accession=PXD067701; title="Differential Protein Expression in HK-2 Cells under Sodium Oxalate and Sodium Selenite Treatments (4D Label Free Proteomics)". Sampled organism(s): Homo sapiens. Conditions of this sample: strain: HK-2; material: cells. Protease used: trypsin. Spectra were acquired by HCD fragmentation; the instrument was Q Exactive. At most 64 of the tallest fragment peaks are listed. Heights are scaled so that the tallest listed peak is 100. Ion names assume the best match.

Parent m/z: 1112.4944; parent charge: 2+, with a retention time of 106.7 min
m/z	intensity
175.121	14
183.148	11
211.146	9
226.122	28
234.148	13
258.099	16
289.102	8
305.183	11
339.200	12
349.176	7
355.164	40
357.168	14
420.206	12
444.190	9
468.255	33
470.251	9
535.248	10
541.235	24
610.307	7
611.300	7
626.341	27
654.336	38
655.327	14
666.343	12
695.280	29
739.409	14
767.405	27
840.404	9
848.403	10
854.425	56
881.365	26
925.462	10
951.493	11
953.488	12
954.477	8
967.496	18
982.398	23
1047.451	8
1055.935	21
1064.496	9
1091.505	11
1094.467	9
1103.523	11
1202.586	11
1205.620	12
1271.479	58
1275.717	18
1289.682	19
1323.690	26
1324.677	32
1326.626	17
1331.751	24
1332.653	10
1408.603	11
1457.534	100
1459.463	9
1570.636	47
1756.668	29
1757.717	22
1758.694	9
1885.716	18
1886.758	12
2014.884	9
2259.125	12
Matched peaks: y2 = 234.148, y3 = 305.183, y4 = 420.206, y6 = 695.280, y8 = 982.398, y10 = 1271.479, y11 = 1457.534, y12 = 1570.636, y14 = 1885.716, y16 2+ = 1055.935, b2 = 211.146, b3 = 339.200, b5 = 654.336, b6 = 767.405, b7 = 953.488, a2 = 183.148, int(PQE) = 355.164, int(QEW) = 444.190, int(PQEWLW) = 840.404
Top candidate: LPQEWLWC[Carbamidomethyl]ETWC[Carbamidomethyl]DDASK
Posterior probability: 99%
Runners-up: none
PTMs: carbamidomethylation on C8 and carbamidomethylation on C12; Chemical formula: C99H138N24O31S2; Theoretical neutral mass: 2222.9401 Da; Bonds covered: 11 of 16; Protein match: UDP-glucose:glycoprotein glucosyltransferase 1 (UGGT1, Q9NYU2); Organism: Homo sapiens; Precursor neutral mass: 2222.974 Da; Specificity: one end was not made by the enzyme; Stretches of unproven order: E4-W5, C8-E9, T10-W11, C12-D13, S16-K17